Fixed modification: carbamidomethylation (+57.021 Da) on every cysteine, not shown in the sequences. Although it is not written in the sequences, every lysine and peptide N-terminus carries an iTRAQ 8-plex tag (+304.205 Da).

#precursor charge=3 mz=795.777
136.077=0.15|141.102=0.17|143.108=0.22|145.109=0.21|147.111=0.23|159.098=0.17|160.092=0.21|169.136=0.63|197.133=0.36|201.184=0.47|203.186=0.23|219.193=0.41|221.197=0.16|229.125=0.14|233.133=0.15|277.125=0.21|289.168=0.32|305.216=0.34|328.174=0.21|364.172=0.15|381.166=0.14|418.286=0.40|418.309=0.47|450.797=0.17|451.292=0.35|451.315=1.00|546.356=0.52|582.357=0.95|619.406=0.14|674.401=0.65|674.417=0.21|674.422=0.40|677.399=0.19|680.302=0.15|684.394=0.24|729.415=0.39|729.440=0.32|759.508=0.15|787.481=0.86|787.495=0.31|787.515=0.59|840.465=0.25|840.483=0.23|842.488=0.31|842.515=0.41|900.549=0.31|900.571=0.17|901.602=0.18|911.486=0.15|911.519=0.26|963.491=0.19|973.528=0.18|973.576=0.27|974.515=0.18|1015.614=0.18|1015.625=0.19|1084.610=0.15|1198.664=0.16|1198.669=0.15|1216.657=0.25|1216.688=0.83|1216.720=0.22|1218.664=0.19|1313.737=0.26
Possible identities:
1) LQQLIDSNPVMLFMK (confident)
Mods: only the fixed ones
Monoisotopic mass: 2384.3421 Da
Matched intensity: 30%
Bond coverage: 11 of 14
Ion assignments:
451.315,y1
546.356,b2
582.357,y2
674.417,b3
729.415,y3
759.508,a4
787.495,b4
842.515,y4
900.571,b5
911.486,y13-H2O++
1015.614,b6
1084.610,b7-H2O
1198.669,b8-H2O
1216.688,b8
1313.737,b9

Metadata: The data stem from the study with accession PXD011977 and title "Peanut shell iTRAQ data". The sample was sourced from Arachis hypogaea. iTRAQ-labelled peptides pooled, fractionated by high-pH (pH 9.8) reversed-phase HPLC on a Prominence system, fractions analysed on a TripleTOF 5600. Experimental condition: run type: fraction series; material: shell; extract: high-pH reversed-phase peptide fraction; itraq channels: mixed treatment conditions. The proteins underwent trypsin digestion. The data come from TripleTOF 5600.